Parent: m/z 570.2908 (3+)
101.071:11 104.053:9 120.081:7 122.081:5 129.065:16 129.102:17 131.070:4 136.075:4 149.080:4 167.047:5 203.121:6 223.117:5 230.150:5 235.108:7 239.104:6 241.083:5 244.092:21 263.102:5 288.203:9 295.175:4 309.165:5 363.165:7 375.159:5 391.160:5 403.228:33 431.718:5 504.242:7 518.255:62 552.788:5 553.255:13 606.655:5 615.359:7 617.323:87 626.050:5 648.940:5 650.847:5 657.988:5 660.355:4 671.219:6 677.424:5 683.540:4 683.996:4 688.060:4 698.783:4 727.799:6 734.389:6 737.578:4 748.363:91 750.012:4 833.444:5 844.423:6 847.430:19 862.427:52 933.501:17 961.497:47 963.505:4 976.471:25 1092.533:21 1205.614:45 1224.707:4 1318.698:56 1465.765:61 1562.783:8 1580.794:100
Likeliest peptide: GADFLTKEVMVDDRL
Confidence: confident, 99%
Modifications: none
Error: +0.2 ppm
Explained intensity: 83%
Protein match: Ras-related protein Rab-7a (RAB7A, Q3T0F5)
Precursor neutral mass: 1707.851 Da
Residues the ladder does not order: G1-A2, R14-L15
Fragment annotation: {"288.203": "y2", "403.228": "y3", "518.255": "y4", "617.323": "y5", "309.165": "y5²⁺", "748.363": "y6", "847.430": "y7", "976.471": "y8", "552.788": "y9²⁺", "1205.614": "y10", "1318.698": "y11", "1465.765": "y12", "1580.794": "y13", "129.065": "b2", "244.092": "b3", "391.160": "b4", "504.242": "b5", "862.427": "b8", "431.718": "b8²⁺", "961.497": "b9", "1092.533": "b10", "650.847": "y11-H2O²⁺", "1562.783": "y13-H2O", "844.423": "b8-H2O", "101.071": "a2", "363.165": "a4", "933.501": "a9", "230.150": "internal TK", "235.108": "internal DF-CO", "263.102": "internal DF", "104.053": "imm(M)", "120.081": "imm(F)"}

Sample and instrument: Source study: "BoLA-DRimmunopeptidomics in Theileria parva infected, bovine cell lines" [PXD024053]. The biological material was derived from Bos taurus. No protease was used to prepare these peptides.